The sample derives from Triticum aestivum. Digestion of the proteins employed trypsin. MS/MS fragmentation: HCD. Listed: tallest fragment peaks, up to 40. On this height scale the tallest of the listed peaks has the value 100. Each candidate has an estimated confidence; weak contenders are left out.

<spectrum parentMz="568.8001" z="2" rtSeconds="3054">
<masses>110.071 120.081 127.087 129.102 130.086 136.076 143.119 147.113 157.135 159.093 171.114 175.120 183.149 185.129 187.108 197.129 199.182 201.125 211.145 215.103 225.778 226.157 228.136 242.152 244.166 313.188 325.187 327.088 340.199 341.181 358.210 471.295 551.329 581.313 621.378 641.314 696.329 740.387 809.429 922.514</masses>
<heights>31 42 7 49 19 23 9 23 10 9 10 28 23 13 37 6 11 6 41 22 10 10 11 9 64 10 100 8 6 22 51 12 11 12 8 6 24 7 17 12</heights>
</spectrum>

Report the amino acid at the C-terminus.
That is arginine (R).

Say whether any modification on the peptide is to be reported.
No.

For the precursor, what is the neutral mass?
1135.586 Da, which is the difference m/z − 1.00728 multiplied by 2.

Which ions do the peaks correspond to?
y1 at 175.120, y5 at 581.313, y6 at 696.329, y7 at 809.429, y8 at 922.514, b2 at 215.103, a2 at 187.108, imm. F at 120.081

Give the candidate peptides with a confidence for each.
DVLLDSAFTR
Reliability: firm
Also possible: -

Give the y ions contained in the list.
y1, y5, y6, y7 and y8.

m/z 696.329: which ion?
Identity of m/z 696.329: y6 - the last 6 residues (DSAFTR), charge 1+.